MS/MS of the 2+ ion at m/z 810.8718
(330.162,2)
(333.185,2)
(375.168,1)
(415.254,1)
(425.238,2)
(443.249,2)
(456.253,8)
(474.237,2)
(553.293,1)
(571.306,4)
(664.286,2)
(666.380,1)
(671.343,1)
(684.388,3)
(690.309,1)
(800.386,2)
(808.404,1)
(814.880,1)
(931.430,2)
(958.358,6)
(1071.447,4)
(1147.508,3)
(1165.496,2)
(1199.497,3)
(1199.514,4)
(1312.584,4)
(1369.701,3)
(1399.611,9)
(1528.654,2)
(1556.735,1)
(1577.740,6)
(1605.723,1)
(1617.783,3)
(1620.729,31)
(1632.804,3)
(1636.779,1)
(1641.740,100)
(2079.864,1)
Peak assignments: 1620.729 -> precursor; 456.253 -> y4; 1147.508 -> y10; 474.237 -> b5; 800.386 -> y7; 931.430 -> y8; 690.309 -> b7; 375.168 -> b4; 671.343 -> y6
Interpretation: GGLM[Oxidation]VSEMESQPPSR
ID confidence: 0.90
Molecular formula: C65H109N19O25S2
Theoretical neutral mass: 1619.7283 Da
Error: +0.4 ppm
Intensity explained: 22%
Organism: Mus musculus
Measured neutral mass: 1619.729 Da
Order not shown by the fragments: G1-M4, S6-E7, S10-Q11, P12-R15

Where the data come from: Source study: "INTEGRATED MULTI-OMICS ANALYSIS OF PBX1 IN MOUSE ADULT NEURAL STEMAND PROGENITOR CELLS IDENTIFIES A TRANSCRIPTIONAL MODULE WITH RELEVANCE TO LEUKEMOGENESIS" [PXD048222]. Organism: Mus musculus. The digestion used trypsin. These spectra were measured on timsTOF Pro 2. Fragment peaks have been charge-reduced to 1+ wherever their charge could be determined.